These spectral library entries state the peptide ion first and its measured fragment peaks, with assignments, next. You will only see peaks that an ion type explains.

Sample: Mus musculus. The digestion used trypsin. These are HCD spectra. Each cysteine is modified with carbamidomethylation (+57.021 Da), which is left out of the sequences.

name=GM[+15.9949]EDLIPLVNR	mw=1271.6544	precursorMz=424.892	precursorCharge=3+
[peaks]
175.119=0.19 [y1]
183.149=0.20 [int IP-CO]
205.064=0.10 [b2]
211.144=0.12 [int IP]
245.077=0.02 [int ED]
272.135=0.03 [y2-NH3]
289.162=0.03 [y2]
299.687=0.33 [y5++]
334.107=0.03 [b3]
385.134=0.03 [b4-CH4SO]
388.230=0.42 [y3]
392.112=0.03 [int M[+15.9949]ED]
431.122=0.03 [b4-H2O]
449.133=0.13 [b4]
498.220=0.10 [b5-CH4SO]
501.314=0.31 [y4]
534.223=0.07 [a5]
544.207=0.04 [b5-H2O]
562.218=0.21 [b5]
581.342=0.02 [y5-NH3]
598.367=1.00 [y5]
END
ID confidence: very high, 99%